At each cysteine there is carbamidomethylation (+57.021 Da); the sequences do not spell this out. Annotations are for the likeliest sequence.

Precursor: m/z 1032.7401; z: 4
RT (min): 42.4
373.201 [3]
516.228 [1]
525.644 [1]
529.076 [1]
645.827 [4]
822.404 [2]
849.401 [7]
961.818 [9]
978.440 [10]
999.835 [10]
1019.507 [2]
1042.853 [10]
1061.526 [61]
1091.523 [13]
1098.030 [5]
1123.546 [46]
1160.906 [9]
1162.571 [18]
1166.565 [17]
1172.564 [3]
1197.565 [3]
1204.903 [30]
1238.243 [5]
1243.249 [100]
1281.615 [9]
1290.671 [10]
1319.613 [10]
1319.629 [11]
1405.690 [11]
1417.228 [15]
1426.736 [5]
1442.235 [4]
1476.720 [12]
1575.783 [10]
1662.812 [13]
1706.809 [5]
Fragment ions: 1243.25 [y34 3+] | 1061.53 [y30 3+] | 1123.55 [y31 3+] | 1204.90 [y33 3+] | 1162.57 [y10] | 1166.57 [y32 3+] | 1662.81 [y15] | 1091.52 [y9] | 1476.72 [y13] | 1405.69 [y12] | 1575.78 [y14] | 1290.67 [y11] | 978.44 [y8] | 999.84 [y28 3+] | 849.40 [y7] | 1098.03 [y21 2+] | 645.83 [y11 2+] | 516.23 [b5]
Sequence: ATDIDDEWGQDGVERVFASSSTVSVADKAIESVEETER (confidence 90%)
Chemical formula: C173H271N47O70
Error: +5.4 ppm
Intensity explained: 78%

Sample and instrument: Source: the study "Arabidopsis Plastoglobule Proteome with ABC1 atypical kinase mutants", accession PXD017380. The sample originates from Arabidopsis thaliana. The protein sample was treated with trypsin for digestion. Measured on Q Exactive.